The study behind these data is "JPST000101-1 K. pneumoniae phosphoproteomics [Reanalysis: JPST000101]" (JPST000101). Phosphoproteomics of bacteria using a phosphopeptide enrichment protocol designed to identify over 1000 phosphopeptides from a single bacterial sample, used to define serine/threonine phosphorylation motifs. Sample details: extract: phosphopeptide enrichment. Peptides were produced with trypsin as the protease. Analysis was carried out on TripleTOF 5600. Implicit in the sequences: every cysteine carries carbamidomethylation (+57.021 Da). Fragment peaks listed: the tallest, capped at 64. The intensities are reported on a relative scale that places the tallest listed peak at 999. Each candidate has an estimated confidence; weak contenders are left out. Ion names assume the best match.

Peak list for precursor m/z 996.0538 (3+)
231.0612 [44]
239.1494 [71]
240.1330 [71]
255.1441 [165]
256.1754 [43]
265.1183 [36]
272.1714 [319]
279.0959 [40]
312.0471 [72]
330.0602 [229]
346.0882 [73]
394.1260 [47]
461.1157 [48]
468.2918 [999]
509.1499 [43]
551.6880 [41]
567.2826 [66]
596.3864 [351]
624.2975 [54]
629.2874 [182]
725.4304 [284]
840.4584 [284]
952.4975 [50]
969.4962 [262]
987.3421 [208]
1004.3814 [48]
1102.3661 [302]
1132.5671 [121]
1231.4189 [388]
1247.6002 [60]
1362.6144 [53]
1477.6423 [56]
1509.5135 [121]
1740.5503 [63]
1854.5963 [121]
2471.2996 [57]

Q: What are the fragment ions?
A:
* 468.2918 = y4
* 1231.4189 = b9
* 596.3864 = y5
* 272.1714 = y2
* 1102.3661 = b8
* 725.4304 = y6
* 840.4584 = y7
* 969.4962 = y8
* 987.3421 = b7
* 629.2874 = b5
* 255.1441 = y2-NH3
* 1854.5963 = b14
* 1132.5671 = y9
* 1509.5135 = b11
* 346.0882 = int DDD
* 239.1494 = b2-NH3
* 1247.6002 = y10
* 1477.6423 = y12
* 624.2975 = y10++
* 1362.6144 = y11
* 461.1157 = int DDDD
* 394.1260 = int YDD
* 231.0612 = int DD
* 256.1754 = b2
* 509.1499 = int YDDD
* 551.6880 = b8++
* 279.0959 = int YD

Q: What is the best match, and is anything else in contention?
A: VREEDY[Phospho]DDEYDDDDYEDEKPVPR
Assignment confidence: 0.99

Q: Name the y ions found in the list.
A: y2, y4, y5, y6, y7, y8, y9, y10, y11 and y12.

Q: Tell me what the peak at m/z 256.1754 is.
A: What appears at m/z 256.1754 is b2, namely the first 2 residues (VR), charge 1+.

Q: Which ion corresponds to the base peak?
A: The peak at m/z 468.2918 is y4: the last 4 residues (PVPR), charge 1+.

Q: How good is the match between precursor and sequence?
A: Taking 996.0523 as the calculated m/z, the error equals +1.6 ppm.